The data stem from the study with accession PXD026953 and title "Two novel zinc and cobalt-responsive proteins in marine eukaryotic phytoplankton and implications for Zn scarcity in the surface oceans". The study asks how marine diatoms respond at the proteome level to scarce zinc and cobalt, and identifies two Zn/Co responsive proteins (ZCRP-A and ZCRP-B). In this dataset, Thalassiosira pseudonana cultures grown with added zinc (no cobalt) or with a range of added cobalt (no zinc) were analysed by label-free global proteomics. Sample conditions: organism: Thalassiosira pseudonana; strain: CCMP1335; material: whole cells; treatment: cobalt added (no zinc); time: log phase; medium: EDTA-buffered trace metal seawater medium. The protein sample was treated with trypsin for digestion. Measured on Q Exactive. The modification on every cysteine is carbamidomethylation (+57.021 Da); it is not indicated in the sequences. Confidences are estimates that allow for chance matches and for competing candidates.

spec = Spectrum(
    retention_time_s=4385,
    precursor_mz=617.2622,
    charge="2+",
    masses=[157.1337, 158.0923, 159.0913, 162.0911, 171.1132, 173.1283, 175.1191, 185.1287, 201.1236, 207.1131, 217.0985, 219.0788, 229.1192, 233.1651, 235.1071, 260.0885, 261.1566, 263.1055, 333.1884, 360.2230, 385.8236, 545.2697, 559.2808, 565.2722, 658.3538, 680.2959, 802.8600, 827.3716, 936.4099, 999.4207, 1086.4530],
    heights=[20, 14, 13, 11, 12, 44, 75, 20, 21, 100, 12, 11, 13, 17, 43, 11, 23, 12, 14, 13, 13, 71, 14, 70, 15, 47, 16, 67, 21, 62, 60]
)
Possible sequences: {"FSGDFDFNER": "99%"}
Chemical formula: C55H72N14O19
Calculated mass: 1232.5098 Da
Matched intensity: 59%
Protein match: Plastid lipid-associated protein/fibrillin conserved domain-containing protein (THAPSDRAFT_1023, B8BT43)
Residues the ladder does not order: G3-D4, F7-E9
Identified fragments: {"175.1191": "y1 +R", "565.2722": "y4 +FNE", "680.2959": "y5 +D", "827.3716": "y6 +F", "999.4207": "y8 +GD", "1086.4530": "y9 +S", "235.1071": "b2 +FS", "158.0923": "y1-NH3", "217.0985": "b2-H2O", "207.1131": "a2", "260.0885": "internal SGD"}